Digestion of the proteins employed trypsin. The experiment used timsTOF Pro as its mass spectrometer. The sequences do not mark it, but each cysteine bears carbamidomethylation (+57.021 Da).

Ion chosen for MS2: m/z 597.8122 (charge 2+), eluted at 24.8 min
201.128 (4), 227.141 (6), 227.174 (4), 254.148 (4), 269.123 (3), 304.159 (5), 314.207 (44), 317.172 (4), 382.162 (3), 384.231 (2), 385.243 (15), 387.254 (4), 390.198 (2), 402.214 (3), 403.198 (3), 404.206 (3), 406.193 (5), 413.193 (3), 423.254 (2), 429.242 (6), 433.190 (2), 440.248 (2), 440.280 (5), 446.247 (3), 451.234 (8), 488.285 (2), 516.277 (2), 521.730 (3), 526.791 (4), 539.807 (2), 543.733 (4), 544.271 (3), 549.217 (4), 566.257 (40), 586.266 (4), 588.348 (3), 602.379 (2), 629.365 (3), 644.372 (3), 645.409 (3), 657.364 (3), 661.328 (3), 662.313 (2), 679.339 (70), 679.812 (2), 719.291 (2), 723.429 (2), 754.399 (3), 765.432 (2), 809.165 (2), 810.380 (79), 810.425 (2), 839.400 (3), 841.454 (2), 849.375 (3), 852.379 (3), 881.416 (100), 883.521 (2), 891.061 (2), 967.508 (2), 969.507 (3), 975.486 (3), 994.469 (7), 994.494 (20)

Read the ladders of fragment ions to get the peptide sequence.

Neutral precursor mass: 1193.610 Da, from m/z 597.8122 at charge 2+.

y ions: C-terminus first, starting mass water plus a proton (19.018):
y2 304.159: +285.141 = a gap (could be E + R, or V + W, in either order)
y3 451.234: +147.075 = F
y4 566.257: +115.023 = D
y5 679.339: +113.082 = L/I
y6 810.380: +131.041 = M
y7 881.416: +71.036 = A
y8 994.494: +113.078 = L/I
How far from the last y ion to MH+? 200.12 = a gap (could be L/I + S, or T + V, in either order)

b series, read from the N-terminus, beginning at a proton (1.007):
b ion 314.207: +313.200 = a gap, not read here
b ion 385.243: +71.036 = A
b ion 516.277: +131.034 = M
b ion 629.365: +113.088 = L/I

From these steps alone: [200.12 Da]LAMLDF[285.141 Da]. L is written for L/I.

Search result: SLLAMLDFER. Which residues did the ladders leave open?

200.12: SL, 200.116 by calculation
285.141: ER, 285.144 by calculation
Peptide mass: 1193.611 Da (calculated).

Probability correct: 0.99
Annotation: internal LL at 227.174 | y2 at 304.159 | b3 at 314.207 | b4 at 385.243 | y3 at 451.234 | a5 at 488.285 | b5 at 516.277 | y4 at 566.257 | b6 at 629.365 | y5-H2O at 661.328 | y5-NH3 at 662.313 | y5 at 679.339 | y6 at 810.380 | y7 at 881.416 | y8 at 994.494